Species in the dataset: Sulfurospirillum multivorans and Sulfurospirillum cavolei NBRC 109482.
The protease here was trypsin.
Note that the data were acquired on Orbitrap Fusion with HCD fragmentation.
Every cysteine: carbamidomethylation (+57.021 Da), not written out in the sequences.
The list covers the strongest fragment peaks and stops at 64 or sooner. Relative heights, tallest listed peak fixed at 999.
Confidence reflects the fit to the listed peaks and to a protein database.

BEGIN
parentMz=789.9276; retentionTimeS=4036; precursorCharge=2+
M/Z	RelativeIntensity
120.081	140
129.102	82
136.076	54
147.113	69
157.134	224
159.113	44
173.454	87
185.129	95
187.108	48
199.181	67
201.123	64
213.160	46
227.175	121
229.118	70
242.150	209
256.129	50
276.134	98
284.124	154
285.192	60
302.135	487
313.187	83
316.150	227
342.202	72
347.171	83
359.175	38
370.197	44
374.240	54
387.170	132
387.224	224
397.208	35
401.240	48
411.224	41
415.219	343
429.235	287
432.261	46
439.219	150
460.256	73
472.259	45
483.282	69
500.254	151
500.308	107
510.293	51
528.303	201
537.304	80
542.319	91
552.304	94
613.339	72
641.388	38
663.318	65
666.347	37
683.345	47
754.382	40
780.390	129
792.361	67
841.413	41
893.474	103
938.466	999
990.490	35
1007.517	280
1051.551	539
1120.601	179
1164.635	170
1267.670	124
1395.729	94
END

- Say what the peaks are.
  y1 +K at 147.113, y3 +YE at 439.219, y4 +I at 552.304, y5 +M at 683.345, y6 +A at 754.382, y7 +S at 841.413, y8 +P at 938.466, y9 +L at 1051.551, y10 +I at 1164.635, b2 +VS at 187.108, b3 +D at 302.135, b4 +L at 415.219, b5 +I at 528.303, b6 +L at 641.388, y1-H2O at 129.102, b3-H2O at 284.124, b4-H2O at 397.208, b5-H2O at 510.293, a2 at 159.113, a4 at 387.224, a5 at 500.308, int LI-CO at 199.181, int DL-CO at 201.123, int LI at 227.175, int DL at 229.118, int PSA at 256.129, int SDL at 316.150, int DLI at 342.202, int PSAM at 387.170, int SDLI at 429.235, int PSAMI at 500.254, int PSAMIY at 663.318, imm. Y at 136.076

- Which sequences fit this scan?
  VSDLILPSAMIYEK (near certain, 99%)

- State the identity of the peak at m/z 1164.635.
  m/z 1164.635, ion y10, the last 10 residues (ILPSAMIYEK), charge 1+.

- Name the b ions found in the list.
  b2, b3, b4, b5 and b6.

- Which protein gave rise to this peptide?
  Nitrate reductase (napA, A0AA86AK62, Sulfurospirillum multivorans), residues 569 to 582.